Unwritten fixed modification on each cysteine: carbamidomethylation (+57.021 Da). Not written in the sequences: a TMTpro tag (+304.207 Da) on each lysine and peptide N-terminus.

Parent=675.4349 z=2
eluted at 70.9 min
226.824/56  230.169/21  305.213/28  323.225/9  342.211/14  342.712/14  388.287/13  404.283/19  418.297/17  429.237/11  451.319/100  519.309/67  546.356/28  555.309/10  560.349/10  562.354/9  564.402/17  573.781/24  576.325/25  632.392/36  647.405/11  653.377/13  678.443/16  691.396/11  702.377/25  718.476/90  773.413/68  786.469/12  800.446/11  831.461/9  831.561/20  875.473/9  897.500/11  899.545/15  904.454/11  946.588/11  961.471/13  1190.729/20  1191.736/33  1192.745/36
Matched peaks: 305.213 intact tag, 404.283 b1, 451.319 y1, 519.309 b2, 564.402 y2, 632.392 b3, 718.476 y4, 786.469 b5, 831.561 y5, 899.545 b6, 946.588 y6
Ranking:
#1 VDLPGIK (very strong)
Mods: only the fixed ones
Elemental formula: C50[13C]14H110N10[15N]4O16
Mass error: -1.7 ppm
Intensity explained: 43%
From protein: Small heat shock protein (hspC, Q6MPD8)
Position in protein: 65-71
Order not fixed by the main ion series: P4-G5
Apparently also in the isolation window: YSFAMGNAAENIK (3+), giving 555.309 b2, 678.443 y3, 702.377 b3, 773.413 b4, 904.454 b5, 961.471 b6

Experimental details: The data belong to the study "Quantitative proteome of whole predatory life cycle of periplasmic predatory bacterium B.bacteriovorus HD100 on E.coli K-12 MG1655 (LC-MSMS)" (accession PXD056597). organism=Bdellovibrio bacteriovorus HD100. Conditions of this sample: strain: HD100 and K-12 MG1655; material: cell pellet; genotype: wild type; medium: Ca/HEPES buffer. Protease used: trypsin. The experiment used Orbitrap Fusion Lumos as its mass spectrometer.